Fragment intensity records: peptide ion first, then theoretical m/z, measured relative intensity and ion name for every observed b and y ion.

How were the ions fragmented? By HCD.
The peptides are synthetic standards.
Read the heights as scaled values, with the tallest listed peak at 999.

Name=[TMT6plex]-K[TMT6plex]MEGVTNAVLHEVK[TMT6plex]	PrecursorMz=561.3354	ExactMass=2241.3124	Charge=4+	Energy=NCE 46
#mass/charge	rel. int.	assignment
294.2177	30	b1²⁺
359.7379	20	b2²⁺
371.2265	70	y4²⁺
376.2757	370	y1
424.2592	120	b3²⁺
452.7700	250	b4²⁺
475.3441	350	y2
502.3042	270	b5²⁺
552.8280	380	b6²⁺
587.4281	20	b1
604.3867	310	y3
609.8495	999	b7²⁺
645.3680	380	b8²⁺
694.9022	50	b9²⁺
718.4686	10	b2
741.4457	100	y4
847.5112	30	b3
854.5297	30	y5
904.5327	30	b4
953.5981	10	y6
1003.6011	30	b5
1104.6487	20	b6
1218.6917	20	b7
1289.7288	10	b8

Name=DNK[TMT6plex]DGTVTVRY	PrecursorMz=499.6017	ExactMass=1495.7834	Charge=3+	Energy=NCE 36
#mass/charge	rel. int.	assignment
182.0812	210	y1
230.0771	130	b2
294.1712	60	b3²⁺
338.1823	100	y2
437.2507	140	y3
538.2984	999	y4
587.3350	190	b3
634.3640	130	y9²⁺
637.3668	639	y5
702.3620	140	b4
738.4145	190	y6
759.3834	110	b5
795.4359	310	y7
860.4312	60	b6
910.4629	160	y8

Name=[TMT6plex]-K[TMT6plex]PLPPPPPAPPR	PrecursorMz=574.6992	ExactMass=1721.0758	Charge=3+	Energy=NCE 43
#mass/charge	rel. int.	assignment
175.1190	90	y1
269.1608	40	y5²⁺
272.1717	20	y2
294.2177	310	b1²⁺
317.6872	140	y6²⁺
342.7441	180	b2²⁺
366.2136	90	y7²⁺
369.2245	140	y3
399.2861	999	b3²⁺
414.7400	40	y8²⁺
440.2616	20	y4
447.8125	170	b4²⁺
463.2664	10	y9²⁺
496.3389	20	b5²⁺
537.3143	180	y5
587.4281	180	b1
634.3671	250	y6
684.4809	30	b2
731.4199	260	y7
797.5649	70	b3
828.4727	170	y8
925.5254	100	y9
1135.6622	40	y11